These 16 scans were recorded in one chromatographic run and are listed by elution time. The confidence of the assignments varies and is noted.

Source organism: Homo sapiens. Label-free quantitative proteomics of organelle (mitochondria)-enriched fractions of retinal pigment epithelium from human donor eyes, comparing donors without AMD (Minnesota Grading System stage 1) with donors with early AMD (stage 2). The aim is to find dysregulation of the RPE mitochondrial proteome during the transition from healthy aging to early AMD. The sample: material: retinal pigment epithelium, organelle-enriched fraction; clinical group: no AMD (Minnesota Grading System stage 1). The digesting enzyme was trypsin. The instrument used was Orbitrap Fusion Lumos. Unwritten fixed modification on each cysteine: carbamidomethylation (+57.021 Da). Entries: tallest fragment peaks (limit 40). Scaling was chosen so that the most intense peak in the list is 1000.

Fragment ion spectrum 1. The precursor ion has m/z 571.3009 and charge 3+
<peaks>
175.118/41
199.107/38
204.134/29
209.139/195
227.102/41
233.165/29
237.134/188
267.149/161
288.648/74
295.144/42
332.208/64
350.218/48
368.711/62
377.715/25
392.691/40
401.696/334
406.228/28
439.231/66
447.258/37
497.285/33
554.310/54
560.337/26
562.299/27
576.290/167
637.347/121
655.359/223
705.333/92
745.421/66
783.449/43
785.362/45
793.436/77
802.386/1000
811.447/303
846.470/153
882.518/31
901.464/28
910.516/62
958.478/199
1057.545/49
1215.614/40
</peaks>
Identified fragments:
175.12  y1
199.11  int. PE-CO
209.14  a2
227.10  int. PE
237.13  b2
288.65  y4^2
332.21  b3-H2O
350.22  b3
368.71  b7-H2O^2
377.72  b7^2
392.69  y6-H2O^2
401.70  y6^2
406.23  b8^2
439.23  y3
497.29  b4
554.31  b5
576.29  y4
655.36  b6
705.33  y5
783.45  a8
785.36  y6-NH3
793.44  b8-H2O
802.39  y6
811.45  b8
882.52  a9
910.52  b9
958.48  y8
1057.55  y9
1215.61  y11
Plausible peptides:
1. HVLFGTVGVPEHTYR | high, 99%
Chemical formula: C79H118N22O21
Matched intensity: 84%
Bond coverage: 12 of 14
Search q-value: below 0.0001
Observed mass: 1710.881 Da

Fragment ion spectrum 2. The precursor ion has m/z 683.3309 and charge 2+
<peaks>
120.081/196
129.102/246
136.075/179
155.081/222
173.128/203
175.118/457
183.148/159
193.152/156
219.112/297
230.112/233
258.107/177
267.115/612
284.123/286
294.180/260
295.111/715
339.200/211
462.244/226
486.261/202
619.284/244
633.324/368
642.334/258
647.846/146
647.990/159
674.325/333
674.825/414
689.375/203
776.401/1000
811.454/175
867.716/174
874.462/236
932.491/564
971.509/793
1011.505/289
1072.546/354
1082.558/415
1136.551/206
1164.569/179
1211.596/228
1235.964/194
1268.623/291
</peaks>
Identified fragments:
175.12  y1
230.11  b2
462.24  y3
674.33  precursor-H2O^2
674.83  precursor-H2O^2 isotope
689.38  y5
776.40  y6
932.49  y8
1072.55  y10-CH4SO
1136.55  y10
Plausible peptides:
1. QTGM(+15.99)GVSNLWTR | high, 99%
Chemical formula: C57H92N18O19S
Matched intensity: 33%
Bond coverage: 6 of 11
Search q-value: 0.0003
Observed mass: 1364.647 Da

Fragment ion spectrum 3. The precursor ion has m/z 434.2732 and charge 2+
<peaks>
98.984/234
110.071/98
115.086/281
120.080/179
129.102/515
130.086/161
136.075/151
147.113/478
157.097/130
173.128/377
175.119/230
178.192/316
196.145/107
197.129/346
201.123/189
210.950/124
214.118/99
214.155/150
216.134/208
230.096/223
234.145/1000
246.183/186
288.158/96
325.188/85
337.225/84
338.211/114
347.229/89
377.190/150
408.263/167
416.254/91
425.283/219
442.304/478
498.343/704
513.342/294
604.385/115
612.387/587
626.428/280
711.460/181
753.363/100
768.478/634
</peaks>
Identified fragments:
129.10  a2
157.10  b2
175.12  y1
325.19  int. NPL
498.34  y4
612.39  y5
711.46  y6
768.48  y7
Plausible peptides:
1. VGVNPLLR | high, 99%
Chemical formula: C39H70N12O10
Matched intensity: 30%
Bond coverage: 5 of 7
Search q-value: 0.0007
Observed mass: 866.532 Da

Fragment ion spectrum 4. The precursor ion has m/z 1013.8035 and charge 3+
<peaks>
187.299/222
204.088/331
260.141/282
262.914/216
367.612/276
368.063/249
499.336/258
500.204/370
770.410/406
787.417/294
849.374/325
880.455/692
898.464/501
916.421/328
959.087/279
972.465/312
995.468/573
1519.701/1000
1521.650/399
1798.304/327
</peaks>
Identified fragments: no ion series assigned
Plausible peptides: none found
Observed mass: 3038.389 Da

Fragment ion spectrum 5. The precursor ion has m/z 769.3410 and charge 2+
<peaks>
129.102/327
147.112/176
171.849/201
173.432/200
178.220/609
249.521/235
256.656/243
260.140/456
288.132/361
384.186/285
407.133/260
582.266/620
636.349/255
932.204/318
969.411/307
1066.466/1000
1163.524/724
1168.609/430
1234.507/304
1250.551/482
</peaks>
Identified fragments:
129.10  y1-H2O
147.11  y1
260.14  a2
288.13  b2
582.27  y10^2
969.41  y8
1066.47  y9
1163.52  y10
1250.55  y11
Plausible peptides:
1. TWSPPFESEDSQK | fairly high, 90%
Chemical formula: C68H96N16O25
Matched intensity: 57%
Bond coverage: 5 of 12
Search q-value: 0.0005
Observed mass: 1536.667 Da

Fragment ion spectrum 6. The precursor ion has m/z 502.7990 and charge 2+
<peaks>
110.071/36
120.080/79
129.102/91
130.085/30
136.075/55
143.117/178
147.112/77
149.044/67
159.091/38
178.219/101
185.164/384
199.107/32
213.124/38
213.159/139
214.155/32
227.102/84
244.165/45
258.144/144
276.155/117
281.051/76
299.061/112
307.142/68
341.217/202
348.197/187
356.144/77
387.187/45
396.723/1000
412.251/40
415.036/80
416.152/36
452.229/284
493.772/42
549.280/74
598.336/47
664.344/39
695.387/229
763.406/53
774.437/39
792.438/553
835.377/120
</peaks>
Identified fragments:
129.10  y1-H2O
130.09  y1-NH3
147.11  y1
159.09  imm. W
185.16  a2
213.16  b2
244.17  y2
341.22  y3
348.20  y6^2
396.72  y7^2
412.25  y4
452.23  int. PPWA
549.28  int. PPWAP
598.34  y5
695.39  y6
792.44  y7
Plausible peptides:
1. IVPPWAPPK | high, 99%
Chemical formula: C51H77N11O10
Matched intensity: 66%
Bond coverage: 7 of 8
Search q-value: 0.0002
Observed mass: 1003.583 Da

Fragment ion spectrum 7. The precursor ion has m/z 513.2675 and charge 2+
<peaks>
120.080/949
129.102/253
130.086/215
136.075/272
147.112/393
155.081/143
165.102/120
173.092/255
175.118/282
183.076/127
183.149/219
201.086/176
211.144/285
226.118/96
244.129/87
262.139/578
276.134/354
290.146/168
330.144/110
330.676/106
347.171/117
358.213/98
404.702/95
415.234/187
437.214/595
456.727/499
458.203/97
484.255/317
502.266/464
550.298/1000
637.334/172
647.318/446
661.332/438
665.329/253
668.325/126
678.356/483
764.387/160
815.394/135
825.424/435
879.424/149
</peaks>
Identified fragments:
120.08  imm. F
129.10  y1-H2O
130.09  y1-NH3
136.08  imm. Y
147.11  y1
183.15  a2
211.14  b2
244.13  y2-H2O
262.14  y2
456.73  y7^2
815.39  y6
879.42  b7
Plausible peptides:
1. LPKDFYDK | medium, 70%
Observed mass: 1024.520 Da
Likely also present: EAFQLFDR (2+), giving y1 175.12, b2 201.09, y2 290.15, y3 437.21, y4 550.30, y5 678.36, y6 825.42

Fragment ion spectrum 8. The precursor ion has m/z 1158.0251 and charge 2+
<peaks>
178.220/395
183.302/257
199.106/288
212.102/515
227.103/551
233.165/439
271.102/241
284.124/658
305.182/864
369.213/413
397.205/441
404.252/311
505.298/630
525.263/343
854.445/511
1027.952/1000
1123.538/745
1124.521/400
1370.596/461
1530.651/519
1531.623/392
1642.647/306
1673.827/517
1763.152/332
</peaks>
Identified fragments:
199.11  int. PE-CO
227.10  int. PE
233.17  a2
284.12  int. PEG
305.18  y3
404.25  y4
505.30  y5
854.45  y7
1027.95  y18^2
1123.54  y10
1370.60  y12
1530.65  y13
Plausible peptides:
1. FIPEGLQCSCGPDWYTVGTK | fairly high, 90%
Chemical formula: C103H151N25O32S2
Matched intensity: 61%
Bond coverage: 8 of 19
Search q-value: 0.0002
Observed mass: 2314.036 Da

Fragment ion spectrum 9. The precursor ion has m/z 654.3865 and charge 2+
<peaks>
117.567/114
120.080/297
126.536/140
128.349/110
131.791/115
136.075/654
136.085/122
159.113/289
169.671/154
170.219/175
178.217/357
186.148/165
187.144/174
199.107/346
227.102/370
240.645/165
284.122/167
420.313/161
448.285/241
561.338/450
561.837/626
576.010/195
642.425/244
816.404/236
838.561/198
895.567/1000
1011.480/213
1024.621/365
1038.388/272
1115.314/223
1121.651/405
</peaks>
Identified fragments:
159.11  a2
284.12  int. PEG
448.29  y8^2
561.34  y10^2
561.84  y10^2 isotope
642.43  y5
838.56  y7
895.57  y8
1024.62  y9
1121.65  y10
Plausible peptides:
1. SVPEGPVQLLIR | fairly high, 90%
Chemical formula: C59H102N16O17
Matched intensity: 46%
Bond coverage: 5 of 11
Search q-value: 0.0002
Observed mass: 1306.758 Da

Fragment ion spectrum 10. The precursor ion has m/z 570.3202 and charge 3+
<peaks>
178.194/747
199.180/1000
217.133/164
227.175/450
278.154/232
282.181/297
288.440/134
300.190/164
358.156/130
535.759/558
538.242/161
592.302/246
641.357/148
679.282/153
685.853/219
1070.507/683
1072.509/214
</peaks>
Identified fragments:
199.18  a2
227.18  b2
278.15  y2
282.18  int. LSV-H2O
300.19  int. LSV
535.76  y9^2
538.24  y4
592.30  y10^2
1070.51  y9
Plausible peptides:
1. LLLSVLPQHVAMEMK | fairly high, 90%
Chemical formula: C77H133N19O20S2
Matched intensity: 66%
Bond coverage: 5 of 14
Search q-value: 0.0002
Observed mass: 1707.939 Da

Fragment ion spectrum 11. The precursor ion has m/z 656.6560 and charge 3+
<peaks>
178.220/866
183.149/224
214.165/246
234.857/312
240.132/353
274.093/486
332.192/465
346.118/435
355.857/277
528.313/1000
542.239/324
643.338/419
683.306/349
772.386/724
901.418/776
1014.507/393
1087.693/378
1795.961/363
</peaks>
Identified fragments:
332.19  y3
528.31  y5
643.34  y6
683.31  b5
772.39  y7
901.42  y8
1014.51  y9
Plausible peptides:
1. YYDQIISALEEDPVGQK | fairly high, 90%
Chemical formula: C88H134N20O31
Matched intensity: 49%
Bond coverage: 7 of 16
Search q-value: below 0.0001
Observed mass: 1966.946 Da

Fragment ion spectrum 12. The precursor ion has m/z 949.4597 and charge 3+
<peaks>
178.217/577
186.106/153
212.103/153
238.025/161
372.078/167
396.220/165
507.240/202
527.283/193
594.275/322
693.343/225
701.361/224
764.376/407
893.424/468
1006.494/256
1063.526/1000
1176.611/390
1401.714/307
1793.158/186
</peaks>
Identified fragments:
212.10  int. GPG
507.24  y5
527.28  b6
594.28  y6
693.34  y7
701.36  y15^2
764.38  y8
893.42  y9
1006.49  y10
1063.53  y11
1176.61  y12
1401.71  y15
Plausible peptides:
1. VGEAGLLSVDCSEAGPGALGLEAVSDSGTK | fairly high, 90%
Chemical formula: C118H196N32O47S
Matched intensity: 75%
Bond coverage: 10 of 29
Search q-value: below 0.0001
Observed mass: 2845.357 Da

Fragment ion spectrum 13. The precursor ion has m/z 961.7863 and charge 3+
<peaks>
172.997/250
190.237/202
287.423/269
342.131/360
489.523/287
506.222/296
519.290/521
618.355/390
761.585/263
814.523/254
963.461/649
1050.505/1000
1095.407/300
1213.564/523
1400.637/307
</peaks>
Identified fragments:
342.13  int. PDE
506.22  b4
519.29  y5
618.36  y6
963.46  y9
1050.51  y10
1213.56  y11
Plausible peptides:
1. LDNYLNSPLPDEIDAYSTEDVTVSGR | low, 60%
Observed mass: 2882.337 Da

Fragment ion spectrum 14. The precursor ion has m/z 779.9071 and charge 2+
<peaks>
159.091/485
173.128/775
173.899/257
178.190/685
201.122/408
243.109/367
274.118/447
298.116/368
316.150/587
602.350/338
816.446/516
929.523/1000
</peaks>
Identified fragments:
159.09  imm. W
173.13  a2
201.12  b2
316.15  b3
602.35  y5
816.45  y7
929.52  y8
Plausible peptides:
1. SLDWQIDVDLLNK | fairly high, 90%
Chemical formula: C70H111N17O23
Matched intensity: 66%
Bond coverage: 5 of 12
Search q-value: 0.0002
Observed mass: 1557.800 Da

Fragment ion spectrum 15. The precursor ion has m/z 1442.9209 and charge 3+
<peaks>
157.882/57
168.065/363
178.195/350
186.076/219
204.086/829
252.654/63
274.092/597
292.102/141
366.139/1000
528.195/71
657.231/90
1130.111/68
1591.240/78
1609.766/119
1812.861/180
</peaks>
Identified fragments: no ion series assigned
Plausible peptides: no confident match
Observed mass: 4325.741 Da

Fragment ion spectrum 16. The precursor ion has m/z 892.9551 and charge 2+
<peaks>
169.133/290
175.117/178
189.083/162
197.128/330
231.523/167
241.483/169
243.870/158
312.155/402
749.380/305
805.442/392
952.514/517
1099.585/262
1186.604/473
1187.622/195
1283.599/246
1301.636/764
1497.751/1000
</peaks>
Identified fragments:
169.13  int. VP-CO
175.12  y1
189.08  b2
197.13  int. VP
312.16  int. PVD
749.38  y13^2
805.44  y7
952.51  y8
1099.59  y9
1186.60  y10
1301.64  y11
1497.75  y13
Plausible peptides:
1. TSVPVDSFFSLLTSER | high, 99%
Chemical formula: C80H125N19O27
Matched intensity: 84%
Bond coverage: 8 of 15
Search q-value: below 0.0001
Observed mass: 1783.896 Da